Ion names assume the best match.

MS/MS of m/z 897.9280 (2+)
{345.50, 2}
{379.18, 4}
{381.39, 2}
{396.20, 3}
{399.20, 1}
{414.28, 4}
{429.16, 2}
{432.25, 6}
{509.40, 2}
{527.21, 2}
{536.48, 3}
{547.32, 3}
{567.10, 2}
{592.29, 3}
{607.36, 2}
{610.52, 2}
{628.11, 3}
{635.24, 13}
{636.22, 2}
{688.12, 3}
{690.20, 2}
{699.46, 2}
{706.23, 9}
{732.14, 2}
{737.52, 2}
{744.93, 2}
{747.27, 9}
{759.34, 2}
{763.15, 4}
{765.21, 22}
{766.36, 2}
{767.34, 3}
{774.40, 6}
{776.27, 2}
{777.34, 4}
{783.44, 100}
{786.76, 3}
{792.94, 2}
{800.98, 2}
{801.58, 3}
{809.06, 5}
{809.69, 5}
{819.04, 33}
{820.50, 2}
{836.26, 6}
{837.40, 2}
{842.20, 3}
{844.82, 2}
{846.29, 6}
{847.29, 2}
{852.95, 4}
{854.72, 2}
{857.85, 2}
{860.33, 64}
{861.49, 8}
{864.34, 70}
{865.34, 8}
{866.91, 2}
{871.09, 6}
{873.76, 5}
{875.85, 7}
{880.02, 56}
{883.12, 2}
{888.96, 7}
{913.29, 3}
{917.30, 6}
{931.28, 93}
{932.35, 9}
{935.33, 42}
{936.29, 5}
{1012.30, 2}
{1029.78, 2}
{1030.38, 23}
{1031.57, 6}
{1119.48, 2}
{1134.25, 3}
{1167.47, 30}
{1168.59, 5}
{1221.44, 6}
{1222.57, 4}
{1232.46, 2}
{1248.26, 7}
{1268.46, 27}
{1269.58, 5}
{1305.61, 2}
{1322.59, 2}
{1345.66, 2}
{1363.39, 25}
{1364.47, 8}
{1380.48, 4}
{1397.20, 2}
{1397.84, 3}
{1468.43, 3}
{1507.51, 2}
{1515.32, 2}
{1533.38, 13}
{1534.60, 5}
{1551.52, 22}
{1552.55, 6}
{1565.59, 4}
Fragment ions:
m/z 432.25: y4
m/z 763.15: y7
m/z 860.33: y8
m/z 931.28: y9
m/z 1030.38: y10
m/z 1167.47: y11
m/z 1268.46: y12
m/z 635.24: y12^2
m/z 1565.59: y15
m/z 783.44: y15^2
m/z 819.04: y16^2
m/z 527.21: b6
m/z 628.11: b7
m/z 765.21: b8
m/z 864.34: b9
m/z 935.33: b10
m/z 1363.39: b14
m/z 1551.52: b16
m/z 842.20: y8-18
m/z 913.29: y9-18
m/z 1380.48: y13-17
m/z 747.27: b8-18
m/z 846.29: b9-18
m/z 917.30: b10-18
m/z 836.26: a9
m/z 888.96: parent-18^2
m/z 766.36: b8 M+1
m/z 847.29: b9-18 M+1
m/z 861.49: y8 M+1
m/z 865.34: b9 M+1
m/z 932.35: y9 M+1
m/z 936.29: b10 M+1
m/z 1031.57: y10 M+1
m/z 1168.59: y11 M+1
m/z 1269.58: y12 M+1
m/z 1364.47: b14 M+1
m/z 1552.55: b16 M+1
Candidate: SAAPAETHVAPSEDSTPK 99%
Modifications: none; Formula: C75H119N21O30; Theoretical neutral mass: 1793.8432 Da; Share of listed intensity explained: 74%; Bonds covered: 10 of 17; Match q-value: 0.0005; From protein: dihydrolipoyllysine-residue succinyltransferase (Os04g0394200, A3ATC6); Observed mass: 1793.841 Da; Order not fixed by the main ion series: S1-A2, P4-E6, S12-D14, S15-T16, P17-K18

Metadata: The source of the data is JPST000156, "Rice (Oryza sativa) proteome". Sample from Oryza sativa. Sample details: material: undifferentiated cultured cells; extract: tryptic digest; fraction: SCX fraction 1. Protease: trypsin. The peptides were measured on LTQ Orbitrap. MS2 resolution: low (0.5 m/z tolerance).